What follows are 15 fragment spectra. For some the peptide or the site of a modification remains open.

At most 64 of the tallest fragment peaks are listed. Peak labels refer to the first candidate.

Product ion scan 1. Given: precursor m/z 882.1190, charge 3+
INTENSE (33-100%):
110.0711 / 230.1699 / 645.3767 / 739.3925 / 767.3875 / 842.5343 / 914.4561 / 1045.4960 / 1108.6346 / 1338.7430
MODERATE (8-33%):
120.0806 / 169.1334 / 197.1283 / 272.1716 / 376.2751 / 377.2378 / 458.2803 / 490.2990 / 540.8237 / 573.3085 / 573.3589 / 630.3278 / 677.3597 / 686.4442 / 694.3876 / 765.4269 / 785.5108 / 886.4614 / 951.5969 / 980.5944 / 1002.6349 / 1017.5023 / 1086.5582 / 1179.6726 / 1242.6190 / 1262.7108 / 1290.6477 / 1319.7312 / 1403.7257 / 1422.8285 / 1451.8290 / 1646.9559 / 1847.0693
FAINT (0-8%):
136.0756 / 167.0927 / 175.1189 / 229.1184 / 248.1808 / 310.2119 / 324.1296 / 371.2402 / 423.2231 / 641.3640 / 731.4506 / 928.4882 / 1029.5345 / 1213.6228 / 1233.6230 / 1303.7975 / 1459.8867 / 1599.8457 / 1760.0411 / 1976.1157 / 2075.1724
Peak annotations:
175.1189: y1 +R
272.1716: y2 +P
371.2402: y3 +V
694.3876: y6 +PPE
765.4269: y7 +A
928.4882: y8 +Y
1029.5345: y9 +T
1086.5582: y10 +G
1233.6230: y11 +F
1290.6477: y12 +G
1403.7257: y13 +L
1599.8457: y15 +PV
458.2803: b2 +[TMT6plex]-LN[Deamidated]
573.3085: b3 +D
630.3278: b4 +G
767.3875: b5 +H
914.4561: b6 +F
1045.4960: b7 +M
677.3597: y6-NH3
739.3925: a5
886.4614: a6
1017.5023: a7
310.2119: int(PVL)
423.2231: int(PPEV)
110.0711: immonium H
120.0806: immonium F
136.0756: immonium Y
230.1699: tag ion
Interpretation: [TMT6plex]-LN[Deamidated]DGHFMPVLGFGTYAPPEVPR
Probability: 98%
Modified residues: a TMT 6/10/11-plex tag on the N-terminus and deamidation on N2 | Calculated mass: 2643.3358 Da | Precursor error: -0.3 ppm | Intensity explained: 49% | Bonds covered: 17 of 21 | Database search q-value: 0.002

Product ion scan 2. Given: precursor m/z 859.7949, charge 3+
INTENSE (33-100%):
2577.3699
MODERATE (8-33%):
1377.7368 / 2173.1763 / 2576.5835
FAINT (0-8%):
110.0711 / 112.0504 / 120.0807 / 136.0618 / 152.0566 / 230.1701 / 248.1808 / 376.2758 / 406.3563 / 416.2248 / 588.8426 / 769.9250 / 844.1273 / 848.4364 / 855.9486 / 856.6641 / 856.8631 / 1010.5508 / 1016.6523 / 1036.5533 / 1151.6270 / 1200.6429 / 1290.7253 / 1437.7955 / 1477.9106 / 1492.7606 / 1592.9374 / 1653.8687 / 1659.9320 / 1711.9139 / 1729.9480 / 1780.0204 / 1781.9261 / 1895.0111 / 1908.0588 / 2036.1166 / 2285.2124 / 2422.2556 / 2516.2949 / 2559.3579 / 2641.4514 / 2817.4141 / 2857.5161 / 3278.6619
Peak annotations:
416.2248: y4
848.4364: y8
1377.7368: y11 +GK[TMT6plex]D
1492.7606: y12 +N[Deamidated]
1200.6429: b10
1729.9480: b13 +GK[TMT6plex]D
2577.3699: p
230.1701: tag ion
Interpretation: [TMT6plex]-ASLGQASIQN[Deamidated]GK[TMT6plex]DSLTMPGSR
Probability: 60%

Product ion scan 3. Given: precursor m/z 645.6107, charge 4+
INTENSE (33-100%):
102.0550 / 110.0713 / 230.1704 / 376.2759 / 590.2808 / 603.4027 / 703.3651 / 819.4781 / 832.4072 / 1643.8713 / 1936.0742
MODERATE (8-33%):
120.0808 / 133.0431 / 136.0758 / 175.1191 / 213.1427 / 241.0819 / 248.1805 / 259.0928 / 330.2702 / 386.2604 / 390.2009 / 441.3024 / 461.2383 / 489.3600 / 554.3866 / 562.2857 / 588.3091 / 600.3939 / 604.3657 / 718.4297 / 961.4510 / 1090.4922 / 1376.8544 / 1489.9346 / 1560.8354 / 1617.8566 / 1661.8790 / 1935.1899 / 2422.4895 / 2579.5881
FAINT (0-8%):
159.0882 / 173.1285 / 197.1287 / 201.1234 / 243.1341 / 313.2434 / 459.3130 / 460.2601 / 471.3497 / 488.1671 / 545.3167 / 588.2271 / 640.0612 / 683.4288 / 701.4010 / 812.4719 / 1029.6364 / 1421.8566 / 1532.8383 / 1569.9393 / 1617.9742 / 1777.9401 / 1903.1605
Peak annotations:
376.2759: y1 +K[TMT6plex]
489.3600: y2 +L
603.4027: y3 +N
718.4297: y4 +N[Deamidated]
819.4781: y5 +T
1376.8544: y8 +K[TMT6plex]TV
1489.9346: y9 +L
390.2009: b1 +[TMT6plex]-C[Carbamidomethyl]
461.2383: b2 +A
590.2808: b3 +E
703.3651: b4 +L
832.4072: b5 +E
961.4510: b6 +E
1090.4922: b7 +E
1560.8354: b9 +LK[TMT6plex]
1661.8790: b10 +T
471.3497: y2-H2O
701.4010: y4-NH3
1643.8713: b10-H2O
562.2857: a3
1532.8383: a9
173.1285: int(TV-CO)
201.1234: int(TV)
241.0819: int(EE-H2O)
243.1341: int(EL)
259.0928: int(EE)
441.3024: int(K[TMT6plex]T-H2O)
459.3130: int(K[TMT6plex]T)
600.3939: int(ELK[TMT6plex])
102.0550: immonium E
133.0431: immonium C(cam)
230.1704: tag ion
Interpretation: [TMT6plex]-C[Carbamidomethyl]AELEEELK[TMT6plex]TVTN[Deamidated]NLK[TMT6plex]
Probability: 98%
Modified residues: a TMT 6/10/11-plex tag on the N-terminus, carbamidomethylation on C1, a TMT 6/10/11-plex tag on K9, deamidation on N13 and a TMT 6/10/11-plex tag on K16 | Calculated mass: 2578.4133 Da | Precursor error: +0.2 ppm | Intensity explained: 70% | Bonds covered: 15 of 15 | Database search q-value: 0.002

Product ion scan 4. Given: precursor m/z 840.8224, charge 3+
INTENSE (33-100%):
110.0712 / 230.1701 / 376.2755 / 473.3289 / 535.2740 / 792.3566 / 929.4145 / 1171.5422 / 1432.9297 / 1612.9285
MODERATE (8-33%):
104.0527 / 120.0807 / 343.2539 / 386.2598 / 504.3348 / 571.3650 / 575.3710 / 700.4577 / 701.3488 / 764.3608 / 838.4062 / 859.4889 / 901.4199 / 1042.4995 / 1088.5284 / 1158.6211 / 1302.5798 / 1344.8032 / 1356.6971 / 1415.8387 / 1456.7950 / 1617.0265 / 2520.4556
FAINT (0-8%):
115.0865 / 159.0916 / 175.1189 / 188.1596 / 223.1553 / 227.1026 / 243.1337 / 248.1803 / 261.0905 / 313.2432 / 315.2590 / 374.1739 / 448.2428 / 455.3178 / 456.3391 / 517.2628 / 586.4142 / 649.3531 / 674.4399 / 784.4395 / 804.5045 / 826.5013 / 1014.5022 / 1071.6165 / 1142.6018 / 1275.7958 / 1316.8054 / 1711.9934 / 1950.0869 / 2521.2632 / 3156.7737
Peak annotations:
376.2755: y1 +K[TMT6plex]
1432.9297: y8
1950.0869: y13
343.2539: b1 +[TMT6plex]-I
456.3391: b2 +I
571.3650: b3 +N[Deamidated]
1088.5284: b8
315.2590: a1
2520.4556: p
230.1701: tag ion
Interpretation: [TMT6plex]-IIN[Deamidated]ADSEDPK[TMT6plex]YIINVK[TMT6plex]
Probability: 40%
Other possibilities: [TMT6plex]-IAGFDERVTVM[Oxidation]ASLRRPK[TMT6plex] 20%
More than one sequence is compatible with the scan.

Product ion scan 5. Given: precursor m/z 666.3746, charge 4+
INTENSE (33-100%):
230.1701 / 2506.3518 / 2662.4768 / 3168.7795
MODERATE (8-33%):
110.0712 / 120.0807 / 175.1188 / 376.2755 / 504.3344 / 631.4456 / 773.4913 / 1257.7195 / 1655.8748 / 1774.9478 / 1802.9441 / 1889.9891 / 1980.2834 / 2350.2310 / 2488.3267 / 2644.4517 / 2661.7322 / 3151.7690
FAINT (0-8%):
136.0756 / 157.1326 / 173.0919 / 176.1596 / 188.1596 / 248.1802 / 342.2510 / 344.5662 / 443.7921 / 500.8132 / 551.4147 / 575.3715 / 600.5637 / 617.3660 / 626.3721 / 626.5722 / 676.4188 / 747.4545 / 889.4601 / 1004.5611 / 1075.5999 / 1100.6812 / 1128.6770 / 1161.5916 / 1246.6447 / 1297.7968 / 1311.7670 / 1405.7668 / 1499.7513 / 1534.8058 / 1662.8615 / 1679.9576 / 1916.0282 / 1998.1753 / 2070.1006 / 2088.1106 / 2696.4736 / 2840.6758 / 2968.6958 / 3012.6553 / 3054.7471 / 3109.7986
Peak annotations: no ion series assigned
Interpretation: no reliable match

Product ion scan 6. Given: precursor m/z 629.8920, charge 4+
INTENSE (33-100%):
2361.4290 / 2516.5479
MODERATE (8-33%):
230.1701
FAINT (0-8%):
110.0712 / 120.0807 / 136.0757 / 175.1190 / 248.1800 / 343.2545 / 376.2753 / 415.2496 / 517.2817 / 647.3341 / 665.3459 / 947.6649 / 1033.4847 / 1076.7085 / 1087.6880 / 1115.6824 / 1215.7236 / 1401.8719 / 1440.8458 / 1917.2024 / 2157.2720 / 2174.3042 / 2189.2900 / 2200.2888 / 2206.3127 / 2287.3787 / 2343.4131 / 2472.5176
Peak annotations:
376.2753: y1 +K[TMT6plex]
947.6649: y4 +TLK[TMT6plex]
1076.7085: y5 +E
1401.8719: y8 +PLD
1917.2024: y11 +TGK[TMT6plex]
2174.3042: y13 +QE
343.2545: b1 +[TMT6plex]-L
1115.6824: b6
1440.8458: b9 +PLD
2157.2720: y13-NH3
1087.6880: a6
2516.5479: p
230.1701: tag ion
Interpretation: [TMT6plex]-LQETGK[TMT6plex]PLDETLK[TMT6plex]K[TMT6plex]
Probability: 90%
Modified residues: a TMT 6/10/11-plex tag on the N-terminus, a TMT 6/10/11-plex tag on K6, a TMT 6/10/11-plex tag on K13 and a TMT 6/10/11-plex tag on K14 | Calculated mass: 2515.5397 Da | Precursor error: -0.3 ppm | Intensity explained: 60% | Bonds covered: 6 of 13 | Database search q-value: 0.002

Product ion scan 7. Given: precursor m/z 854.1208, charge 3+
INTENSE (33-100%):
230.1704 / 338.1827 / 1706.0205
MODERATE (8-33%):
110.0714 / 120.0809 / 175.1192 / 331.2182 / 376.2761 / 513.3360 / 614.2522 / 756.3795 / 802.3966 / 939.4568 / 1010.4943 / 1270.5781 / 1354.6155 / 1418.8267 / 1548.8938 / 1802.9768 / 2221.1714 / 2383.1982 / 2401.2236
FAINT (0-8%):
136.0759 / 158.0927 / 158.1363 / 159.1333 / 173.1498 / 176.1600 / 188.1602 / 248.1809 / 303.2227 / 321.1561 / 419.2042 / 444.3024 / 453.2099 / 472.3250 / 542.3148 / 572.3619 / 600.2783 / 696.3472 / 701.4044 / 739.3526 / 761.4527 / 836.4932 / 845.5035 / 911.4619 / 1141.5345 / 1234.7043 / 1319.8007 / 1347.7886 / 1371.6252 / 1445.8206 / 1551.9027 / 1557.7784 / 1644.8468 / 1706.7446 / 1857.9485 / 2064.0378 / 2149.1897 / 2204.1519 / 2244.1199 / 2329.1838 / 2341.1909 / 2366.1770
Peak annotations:
175.1192: y1 +R
338.1827: y2 +Y
453.2099: y3 +D
756.3795: y5 +FR
1857.9485: y12
331.2182: b1 +[TMT6plex]-T
444.3024: b2 +I
572.3619: b3 +Q
701.4044: b4 +E
1445.8206: b8
1802.9768: b11 +LED
2221.1714: b14 +FRD
158.0927: y1-NH3
321.1561: y2-NH3
739.3526: y5-NH3
2204.1519: b14-NH3
303.2227: a1
419.2042: int(DFR)
120.0809: immonium F
136.0759: immonium Y
230.1704: tag ion
Interpretation: [TMT6plex]-TIQEMQQK[TMT6plex]LEDFRDYR at M+2
Probability: 99%
Modified residues: a TMT 6/10/11-plex tag on the N-terminus and a TMT 6/10/11-plex tag on K8 | Calculated mass: 2557.3365 Da | Intensity explained: 39% | Bonds covered: 9 of 15

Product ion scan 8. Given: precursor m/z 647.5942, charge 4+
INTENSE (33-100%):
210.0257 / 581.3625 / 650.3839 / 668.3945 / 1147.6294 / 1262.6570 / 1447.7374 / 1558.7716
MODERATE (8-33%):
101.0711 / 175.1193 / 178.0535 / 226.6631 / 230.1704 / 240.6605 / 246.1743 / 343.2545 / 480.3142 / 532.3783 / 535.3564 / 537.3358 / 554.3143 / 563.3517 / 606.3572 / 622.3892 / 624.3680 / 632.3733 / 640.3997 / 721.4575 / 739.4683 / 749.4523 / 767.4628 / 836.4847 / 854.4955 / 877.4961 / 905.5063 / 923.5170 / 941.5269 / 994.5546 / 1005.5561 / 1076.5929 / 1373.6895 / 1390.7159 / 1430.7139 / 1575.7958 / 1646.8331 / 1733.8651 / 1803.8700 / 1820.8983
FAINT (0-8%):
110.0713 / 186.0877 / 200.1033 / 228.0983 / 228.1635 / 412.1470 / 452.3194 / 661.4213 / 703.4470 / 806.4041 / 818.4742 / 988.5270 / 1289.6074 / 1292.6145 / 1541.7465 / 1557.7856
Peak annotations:
175.1193: y1 +R
532.3783: y2 +K[TMT6plex]
661.4213: y3 +E
877.4961: y5 +SE
1005.5561: y6 +Q
1076.5929: y7 +A
1147.6294: y8 +A
1262.6570: y9 +D
1390.7159: y10 +Q
1447.7374: y11 +G
1575.7958: y12 +Q
1646.8331: y13 +A
1733.8651: y14 +S
1820.8983: y15 +S
343.2545: b1 +[TMT6plex]-L
480.3142: b2 +H
240.6605: b2++
581.3625: b3 +T
668.3945: b4 +S
767.4628: b5 +V
854.4955: b6 +S
941.5269: b7 +S
988.5270: y6-NH3
1373.6895: y10-NH3
1430.7139: y11-NH3
1557.7856: y12-H2O
1558.7716: y12-NH3
1803.8700: y15-NH3
563.3517: b3-H2O
650.3839: b4-H2O
749.4523: b5-H2O
836.4847: b6-H2O
923.5170: b7-H2O
994.5546: b8-H2O
452.3194: a2
640.3997: a4
739.4683: a5
186.0877: int(QG)
200.1033: int(AQ)
101.0711: immonium Q
110.0713: immonium H
230.1704: tag ion
Interpretation: [TMT6plex]-LHTSVSSAQGQDAAQSEEK[TMT6plex]R
Probability: 99%
Modified residues: a TMT 6/10/11-plex tag on the N-terminus and a TMT 6/10/11-plex tag on K19 | Calculated mass: 2586.3404 Da | Precursor error: +2.8 ppm | Intensity explained: 77% | Bonds covered: 18 of 19 | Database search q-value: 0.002

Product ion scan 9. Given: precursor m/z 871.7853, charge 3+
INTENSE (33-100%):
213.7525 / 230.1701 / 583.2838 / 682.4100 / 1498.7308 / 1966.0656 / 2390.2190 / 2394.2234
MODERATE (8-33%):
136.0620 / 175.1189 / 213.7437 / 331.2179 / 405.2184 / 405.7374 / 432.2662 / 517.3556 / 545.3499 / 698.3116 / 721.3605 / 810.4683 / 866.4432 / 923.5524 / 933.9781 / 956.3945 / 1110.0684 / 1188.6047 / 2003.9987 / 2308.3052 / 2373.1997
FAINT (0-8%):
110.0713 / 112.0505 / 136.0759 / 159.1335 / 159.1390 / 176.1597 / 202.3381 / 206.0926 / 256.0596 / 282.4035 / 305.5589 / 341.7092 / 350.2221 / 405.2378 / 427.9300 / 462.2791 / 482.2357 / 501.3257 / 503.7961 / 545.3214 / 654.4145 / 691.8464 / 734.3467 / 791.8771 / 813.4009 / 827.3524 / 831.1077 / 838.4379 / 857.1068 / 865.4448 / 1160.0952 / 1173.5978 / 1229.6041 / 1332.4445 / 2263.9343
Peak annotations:
175.1189: y1 +R
482.2357: y4 +SGY
583.2838: y5 +T
698.3116: y6 +D
827.3524: y7 +E
956.3945: y8 +E
721.3605: y10++ +QK[TMT6plex]
331.2179: b1 +[TMT6plex]-T
432.2662: b2 +T
545.3499: b3 +I
682.4100: b4 +H
341.7092: b4++
810.4683: b5 +Q
405.7374: b5++
923.5524: b6 +L
462.2791: b6++
2003.9987: y15-CH4SO
503.7961: b7-H2O++
1966.0656: b13-CH4SO
517.3556: a3
654.4145: a4
865.4448: p-H2O+++
110.0713: immonium H
136.0759: immonium Y
230.1701: tag ion
Interpretation: [TMT6plex]-TTIHQLTM[Oxidation]QK[TMT6plex]EEDTSGYR at M+1
Probability: 99%
Modified residues: a TMT 6/10/11-plex tag on the N-terminus, oxidation on M8 and a TMT 6/10/11-plex tag on K10 | Calculated mass: 2611.3318 Da | Intensity explained: 49% | Bonds covered: 13 of 17 | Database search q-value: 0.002

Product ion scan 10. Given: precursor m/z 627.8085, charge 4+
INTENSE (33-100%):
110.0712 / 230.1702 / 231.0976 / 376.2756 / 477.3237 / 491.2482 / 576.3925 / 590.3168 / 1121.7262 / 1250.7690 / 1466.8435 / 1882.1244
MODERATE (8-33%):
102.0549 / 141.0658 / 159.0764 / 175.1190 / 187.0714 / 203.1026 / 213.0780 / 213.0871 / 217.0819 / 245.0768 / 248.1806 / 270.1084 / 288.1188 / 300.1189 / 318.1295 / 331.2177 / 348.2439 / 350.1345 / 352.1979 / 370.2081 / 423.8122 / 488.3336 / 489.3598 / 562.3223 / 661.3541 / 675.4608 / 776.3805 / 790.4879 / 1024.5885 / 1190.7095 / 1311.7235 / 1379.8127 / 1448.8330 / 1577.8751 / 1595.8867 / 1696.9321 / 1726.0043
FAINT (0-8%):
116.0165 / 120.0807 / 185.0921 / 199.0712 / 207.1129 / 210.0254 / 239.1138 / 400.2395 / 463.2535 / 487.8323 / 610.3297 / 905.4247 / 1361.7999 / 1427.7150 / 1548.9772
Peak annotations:
370.2081: y3 +HTL
331.2177: b1 +[TMT6plex]-T
491.2482: b2 +C[Carbamidomethyl]
590.3168: b3 +V
661.3541: b4 +A
776.3805: b5 +D
905.4247: b6 +E
352.1979: y3-H2O
1427.7150: y10-H2O
463.2535: a2
562.3223: a3
270.1084: int(ESA-H2O)
288.1188: int(ESA)
102.0549: immonium E
110.0712: immonium H
230.1702: tag ion
Interpretation: [TMT6plex]-TC[Carbamidomethyl]VADESAENC[Carbamidomethyl]DK[TMT6plex]SLHTL
Probability: 90%
Modified residues: a TMT 6/10/11-plex tag on the N-terminus, carbamidomethylation on C2, carbamidomethylation on C11 and a TMT 6/10/11-plex tag on K13 | Calculated mass: 2507.2038 Da | Precursor error: +0.4 ppm | Intensity explained: 26% | Bonds covered: 7 of 17 | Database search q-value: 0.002

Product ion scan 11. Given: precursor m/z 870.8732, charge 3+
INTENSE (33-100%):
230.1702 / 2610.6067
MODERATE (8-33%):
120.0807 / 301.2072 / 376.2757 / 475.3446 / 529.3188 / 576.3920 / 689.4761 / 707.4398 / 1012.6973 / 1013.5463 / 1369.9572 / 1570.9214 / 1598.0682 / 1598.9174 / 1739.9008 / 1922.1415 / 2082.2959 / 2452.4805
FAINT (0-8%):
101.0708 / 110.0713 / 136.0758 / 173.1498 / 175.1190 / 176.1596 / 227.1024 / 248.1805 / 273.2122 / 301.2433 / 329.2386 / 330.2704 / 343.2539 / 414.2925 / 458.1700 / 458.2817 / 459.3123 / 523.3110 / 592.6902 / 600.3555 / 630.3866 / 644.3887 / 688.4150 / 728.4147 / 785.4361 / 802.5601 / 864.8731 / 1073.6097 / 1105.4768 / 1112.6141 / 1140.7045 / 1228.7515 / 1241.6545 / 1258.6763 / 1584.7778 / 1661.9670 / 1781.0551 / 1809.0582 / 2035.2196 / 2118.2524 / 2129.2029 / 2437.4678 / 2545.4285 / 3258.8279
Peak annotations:
376.2757: y1 +K[TMT6plex]
475.3446: y2 +V
576.3920: y3 +T
689.4761: y4 +L
802.5601: y5 +I
1012.6973: y7 +PL
1369.9572: y8 +K[TMT6plex]
1598.0682: y10 +VE
2082.2959: y15
301.2072: b1 +[TMT6plex]-A
414.2925: b2 +L
529.3188: b3 +N[Deamidated]
600.3555: b4 +A
728.4147: b5 +Q
785.4361: b6 +G
1013.5463: b8 +LD
1112.6141: b9 +V
1241.6545: b10 +E
1598.9174: b11 +K[TMT6plex]
1809.0582: b13 +PL
1922.1415: b14 +I
2035.2196: b15 +L
2118.2524: b16-H2O
273.2122: a1
1570.9214: a11
1781.0551: a13
864.8731: p-H2O+++
2610.6067: p
101.0708: immonium Q
230.1702: tag ion
Interpretation: [TMT6plex]-ALN[Deamidated]AQGLDVEK[TMT6plex]PLILTVK[TMT6plex]
Probability: 99%
Modified residues: a TMT 6/10/11-plex tag on the N-terminus, deamidation on N3, a TMT 6/10/11-plex tag on K11 and a TMT 6/10/11-plex tag on K18 | Calculated mass: 2609.5976 Da | Precursor error: +0.1 ppm | Intensity explained: 71% | Bonds covered: 15 of 17 | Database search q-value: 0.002

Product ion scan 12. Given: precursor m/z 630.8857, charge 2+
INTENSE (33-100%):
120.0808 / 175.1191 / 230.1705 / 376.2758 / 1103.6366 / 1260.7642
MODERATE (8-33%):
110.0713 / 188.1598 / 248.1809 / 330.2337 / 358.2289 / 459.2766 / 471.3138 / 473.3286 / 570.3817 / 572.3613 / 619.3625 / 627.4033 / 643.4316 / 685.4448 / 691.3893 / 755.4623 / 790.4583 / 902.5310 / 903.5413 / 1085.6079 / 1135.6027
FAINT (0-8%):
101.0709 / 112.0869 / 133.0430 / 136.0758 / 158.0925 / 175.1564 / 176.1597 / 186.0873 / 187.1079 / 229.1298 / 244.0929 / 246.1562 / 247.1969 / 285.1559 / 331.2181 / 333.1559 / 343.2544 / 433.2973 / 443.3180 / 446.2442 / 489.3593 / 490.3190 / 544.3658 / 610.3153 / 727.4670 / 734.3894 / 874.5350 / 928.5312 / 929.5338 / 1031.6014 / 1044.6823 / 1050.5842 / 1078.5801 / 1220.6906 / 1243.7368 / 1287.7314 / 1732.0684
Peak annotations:
175.1191: y1 +R
246.1562: y2 +A
691.3893: y6
790.4583: y7 +V
903.5413: y8 +L
358.2289: b1 +[TMT6plex]-Q
471.3138: b2 +L
570.3817: b3 +V
627.4033: b4 +G
755.4623: b5 +Q
902.5310: b6 +F
158.0925: y1-NH3
229.1298: y2-NH3
330.2337: a1
443.3180: a2
727.4670: a5
874.5350: a6
1260.7642: p
285.1559: int(VGQ)
333.1559: int(GQF)
101.0709: immonium Q
112.0869: immonium R-NH3
120.0808: immonium F
230.1705: tag ion
Interpretation: [TMT6plex]-QLVGQFIAR
Probability: 99%
Modified residues: a TMT 6/10/11-plex tag on the N-terminus | Calculated mass: 1259.7553 Da | Precursor error: +1.2 ppm | Intensity explained: 55% | Bonds covered: 8 of 8 | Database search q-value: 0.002

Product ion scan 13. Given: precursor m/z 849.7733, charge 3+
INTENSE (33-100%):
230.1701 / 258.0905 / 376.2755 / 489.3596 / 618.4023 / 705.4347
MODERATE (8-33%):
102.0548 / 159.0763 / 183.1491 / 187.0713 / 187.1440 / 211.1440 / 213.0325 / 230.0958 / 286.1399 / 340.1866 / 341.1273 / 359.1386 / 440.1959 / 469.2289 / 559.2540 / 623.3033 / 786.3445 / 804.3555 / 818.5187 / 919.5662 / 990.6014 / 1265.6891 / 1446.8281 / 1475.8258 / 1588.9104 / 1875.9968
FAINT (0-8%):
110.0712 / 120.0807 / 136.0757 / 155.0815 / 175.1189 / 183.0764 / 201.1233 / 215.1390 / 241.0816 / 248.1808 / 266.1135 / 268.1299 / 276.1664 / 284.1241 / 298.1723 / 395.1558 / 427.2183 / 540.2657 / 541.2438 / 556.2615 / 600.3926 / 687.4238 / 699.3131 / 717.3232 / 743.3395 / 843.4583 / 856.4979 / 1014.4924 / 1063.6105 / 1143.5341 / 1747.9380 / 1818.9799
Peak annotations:
376.2755: y1 +K[TMT6plex]
489.3596: y2 +L
618.4023: y3 +E
705.4347: y4 +S
818.5187: y5 +L
919.5662: y6 +T
990.6014: y7 +A
187.0713: b2 +GE
286.1399: b3 +V
743.3395: b7
600.3926: y3-H2O
687.4238: y4-H2O
843.4583: y14-H2O++
268.1299: b3-H2O
159.0763: a2
183.1491: int(PL-CO)
187.1440: int(TL-CO)
201.1233: int(TV)
211.1440: int(PL)
215.1390: int(TL)
230.0958: int(PC[Carbamidomethyl]-CO)
258.0905: int(PC[Carbamidomethyl])
340.1866: int(PLE)
341.1273: int(PC[Carbamidomethyl]T-H2O)
359.1386: int(PC[Carbamidomethyl]T)
427.2183: int(SPLE)
469.2289: int(PLEE)
540.2657: int(PLEEA)
559.2540: int(PC[Carbamidomethyl]TVT)
102.0548: immonium E
230.1701: tag ion
Interpretation: GEVPC[Carbamidomethyl]TVTSASPLEEATLSELK[TMT6plex]
Probability: 90%
Modified residues: carbamidomethylation on C5 and a TMT 6/10/11-plex tag on K22 | Calculated mass: 2546.2988 Da | Precursor error: -0.3 ppm | Intensity explained: 70% | Bonds covered: 10 of 21 | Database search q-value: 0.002

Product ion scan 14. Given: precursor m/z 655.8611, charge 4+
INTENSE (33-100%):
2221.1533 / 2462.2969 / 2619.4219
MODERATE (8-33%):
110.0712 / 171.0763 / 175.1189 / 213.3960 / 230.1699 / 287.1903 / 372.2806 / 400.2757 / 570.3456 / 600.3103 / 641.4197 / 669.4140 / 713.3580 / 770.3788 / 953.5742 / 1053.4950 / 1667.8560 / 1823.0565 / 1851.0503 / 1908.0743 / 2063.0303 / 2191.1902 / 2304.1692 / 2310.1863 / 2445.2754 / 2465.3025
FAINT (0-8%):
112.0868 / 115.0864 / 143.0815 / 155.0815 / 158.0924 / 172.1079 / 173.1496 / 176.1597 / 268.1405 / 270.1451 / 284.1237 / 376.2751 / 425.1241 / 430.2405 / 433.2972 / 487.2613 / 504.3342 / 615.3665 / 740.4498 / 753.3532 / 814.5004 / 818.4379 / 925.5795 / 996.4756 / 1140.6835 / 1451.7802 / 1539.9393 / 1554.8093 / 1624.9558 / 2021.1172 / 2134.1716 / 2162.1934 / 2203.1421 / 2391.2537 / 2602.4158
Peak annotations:
175.1189: y1 +R
430.2405: y4 +PTG
487.2613: y5 +G
600.3103: y6 +P[Oxidation]
713.3580: y7 +P[Oxidation]
770.3788: y8 +G
1554.8093: y14
1667.8560: y15 +P[Oxidation]
2221.1533: y21
287.1903: b1 +[TMT6plex]-G
400.2757: b2 +L
570.3456: b4 +P[Oxidation]G
669.4140: b5 +V
740.4498: b6 +A
953.5742: b8 +GR
1851.0503: b15
1908.0743: b16 +G
2021.1172: b17 +P[Oxidation]
2134.1716: b18 +P[Oxidation]
2191.1902: b19 +G
158.0924: y1-NH3
753.3532: y8-NH3
2203.1421: y21-H2O
372.2806: a2
641.4197: a5
925.5795: a8
1823.0565: a15
143.0815: int(P[Oxidation]G-CO)
155.0815: int(GP)
171.0763: int(P[Oxidation]G)
270.1451: int(P[Oxidation]GV)
284.1237: int(GP[Oxidation]P[Oxidation])
112.0868: immonium R-NH3
230.1699: tag ion
Interpretation: [TMT6plex]-GLP[Oxidation]GVAGRP[Oxidation]GAK[TMT6plex]GP[Oxidation]EGP[Oxidation]P[Oxidation]GPTGR
Probability: 75%

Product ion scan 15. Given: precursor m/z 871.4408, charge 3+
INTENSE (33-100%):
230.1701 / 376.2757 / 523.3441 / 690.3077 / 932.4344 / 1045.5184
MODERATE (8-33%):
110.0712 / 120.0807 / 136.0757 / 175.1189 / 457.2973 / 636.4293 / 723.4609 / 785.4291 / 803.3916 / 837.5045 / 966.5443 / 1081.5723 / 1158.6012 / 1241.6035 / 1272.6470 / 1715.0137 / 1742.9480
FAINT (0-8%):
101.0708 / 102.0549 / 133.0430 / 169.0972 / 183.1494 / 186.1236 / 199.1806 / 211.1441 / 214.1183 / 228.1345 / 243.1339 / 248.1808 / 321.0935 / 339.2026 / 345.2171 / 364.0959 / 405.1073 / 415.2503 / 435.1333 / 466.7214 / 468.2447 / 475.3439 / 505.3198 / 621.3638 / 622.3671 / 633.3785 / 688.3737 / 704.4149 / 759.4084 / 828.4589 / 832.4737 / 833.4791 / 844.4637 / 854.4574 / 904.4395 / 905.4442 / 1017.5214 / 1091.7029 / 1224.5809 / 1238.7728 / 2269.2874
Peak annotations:
376.2757: y1 +K[TMT6plex]
523.3441: y2 +F
636.4293: y3 +L
723.4609: y4 +S
837.5045: y5 +N
966.5443: y6 +E
1081.5723: y7 +N[Deamidated]
1241.6035: y8 +C[Carbamidomethyl]
415.2503: b2 +[TMT6plex]-GQ
690.3077: b4 +C[Carbamidomethyl]D
803.3916: b5 +L
932.4344: b6 +E
1045.5184: b7 +L
1158.6012: b8 +I
1272.6470: b9 +N
1224.5809: y8-NH3
904.4395: a6
1017.5214: a7
186.1236: int(NV-CO)
214.1183: int(NV)
228.1345: int(IN)
243.1339: int(LE)
405.1073: int(C[Carbamidomethyl]N[Deamidated]E)
101.0708: immonium Q
102.0549: immonium E
120.0807: immonium F
133.0430: immonium C(cam)
230.1701: tag ion
Interpretation: [TMT6plex]-GQC[Carbamidomethyl]DLELINVC[Carbamidomethyl]N[Deamidated]ENSLFK[TMT6plex]
Probability: 99%
Modified residues: a TMT 6/10/11-plex tag on the N-terminus, carbamidomethylation on C3, carbamidomethylation on C11, deamidation on N12 and a TMT 6/10/11-plex tag on K18 | Calculated mass: 2611.3028 Da | Precursor error: -0.8 ppm | Intensity explained: 69% | Bonds covered: 15 of 17 | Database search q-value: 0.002

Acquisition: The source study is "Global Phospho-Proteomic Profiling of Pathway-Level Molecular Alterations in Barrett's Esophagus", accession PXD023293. Sample source (organism): Homo sapiens. The protease used was trypsin. Data acquired on Q Exactive HF-X. Where isotope peaks gave a fragment's charge, it was converted to its singly charged m/z.